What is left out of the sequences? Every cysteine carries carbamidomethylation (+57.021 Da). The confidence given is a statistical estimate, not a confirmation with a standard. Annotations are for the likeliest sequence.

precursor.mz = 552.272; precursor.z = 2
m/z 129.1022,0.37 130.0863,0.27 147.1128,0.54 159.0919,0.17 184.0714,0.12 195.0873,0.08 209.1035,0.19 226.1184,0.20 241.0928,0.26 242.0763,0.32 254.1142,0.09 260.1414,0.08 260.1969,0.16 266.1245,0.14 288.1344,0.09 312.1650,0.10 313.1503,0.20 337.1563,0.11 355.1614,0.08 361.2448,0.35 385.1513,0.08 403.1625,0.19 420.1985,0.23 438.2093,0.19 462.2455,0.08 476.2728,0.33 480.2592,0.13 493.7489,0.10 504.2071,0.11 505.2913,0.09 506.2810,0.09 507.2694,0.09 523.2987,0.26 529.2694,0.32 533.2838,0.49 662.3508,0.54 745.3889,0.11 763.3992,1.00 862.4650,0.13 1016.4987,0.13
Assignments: 763.3992 [y6], 147.1128 [y1], 662.3508 [y5], 129.1022 [y1-H2O], 361.2448 [y3], 476.2728 [y4], 242.0763 [b3], 130.0863 [y1-NH3], 403.1625 [internal TWD], 159.0919 [Imm-W], 260.1969 [y2], 862.4650 [y7], 745.3889 [y6-H2O], 504.2071 [internal TWDT], 288.1344 [internal TW], 385.1513 [internal TWD-H2O], 260.1414 [internal TW-CO]
Potential peptides:
1. N(-nh3)SGVTWDTLK	0.60
Precursor neutral mass: 1102.529 Da

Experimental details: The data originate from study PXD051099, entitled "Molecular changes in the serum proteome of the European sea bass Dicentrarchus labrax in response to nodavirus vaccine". The analysed material came from Dicentrarchus labrax. Serum proteins run briefly into SDS-PAGE, excised as a single band, trypsin digested; peptides separated by reverse-phase nanoLC (Vanquish Neo) and analysed label-free on an Orbitrap Exploris 480. Sample conditions: material: blood serum. Proteins were cut into peptides with trypsin. Instrument: Orbitrap Exploris 480.